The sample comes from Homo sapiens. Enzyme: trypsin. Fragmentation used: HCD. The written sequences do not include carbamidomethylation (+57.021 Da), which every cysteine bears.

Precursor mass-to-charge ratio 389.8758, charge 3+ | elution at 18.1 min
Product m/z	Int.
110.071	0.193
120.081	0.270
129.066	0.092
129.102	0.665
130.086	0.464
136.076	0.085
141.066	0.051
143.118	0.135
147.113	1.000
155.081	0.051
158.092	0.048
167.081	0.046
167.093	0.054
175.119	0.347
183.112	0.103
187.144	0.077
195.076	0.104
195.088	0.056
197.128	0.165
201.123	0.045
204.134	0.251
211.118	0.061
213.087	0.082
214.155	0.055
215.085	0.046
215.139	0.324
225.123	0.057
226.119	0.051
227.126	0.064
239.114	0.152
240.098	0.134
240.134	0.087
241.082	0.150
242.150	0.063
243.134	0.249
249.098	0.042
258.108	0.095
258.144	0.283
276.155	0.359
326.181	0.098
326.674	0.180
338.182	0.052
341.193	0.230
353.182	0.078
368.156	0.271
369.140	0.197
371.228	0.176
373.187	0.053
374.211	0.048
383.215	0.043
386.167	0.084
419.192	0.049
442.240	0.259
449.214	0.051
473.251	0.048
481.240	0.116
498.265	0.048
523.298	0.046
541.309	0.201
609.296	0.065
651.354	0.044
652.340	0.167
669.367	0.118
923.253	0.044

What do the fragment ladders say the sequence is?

Given a precursor m/z of 389.8758 and a charge of 3+, the neutral mass equals 1166.606 Da.

Reading from the C-terminal end, the y series starts at water plus a proton (19.018):
y1 147.113: +128.095 = K
y2 204.134: +57.021 = G
y3 341.193: +137.059 = H
y4 442.240: +101.047 = T
y5 541.309: +99.069 = V
y6 669.367: +128.058 = Q
What remains between the final y ion and the whole peptide (MH+)? 498.25 = an open gap

b ions: N-terminus first, starting mass one proton (1.007):
b2 258.108: +257.101 = tentatively A + W, or C(+57.02) + P, or E + Q, order unknown
b3 386.167: +128.059 = Q

From b 386.167, y 669.367 and the neutral mass: 113.09 = L/I

Reading, N- to C-terminus: [257.101]QLQVTHGK (unresolved stretches are given as masses). Any L could be I.

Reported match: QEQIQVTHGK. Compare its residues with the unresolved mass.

QE accounts for the 257.101 gap (calc. 257.101).
Its calculated mass is 1166.604 Da, and the precursor gives 1166.606.

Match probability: 99%
Marked peaks: 147.113 [y1], 129.102 [y1-18], 130.086 [y1-17], 368.156 [b3-18], 442.240 [y4], 204.134 [y2], 341.193 [y3], 541.309 [y5], 369.140 [b3-17], 110.071 [imm(H)], 326.674 [y6-17^2], 652.340 [y6-17], 239.114 [int(TH)], 241.082 [b2-17], 240.098 [b2-18], 669.367 [y6], 481.240 [b4-18], 183.112 [int(VT-18)], 326.181 [y6-18^2], 258.108 [b2], 386.167 [b3], 609.296 [b5-18], 242.150 [int(QI)], 211.118 [int(TH-28)], 195.088 [int(HG)], 214.155 [int(QI-28)], 167.093 [int(HG-28)], 338.182 [int(VTH)], 523.298 [y5-18], 201.123 [int(VT)], 651.354 [y6-18], 383.215 [y7-17^2]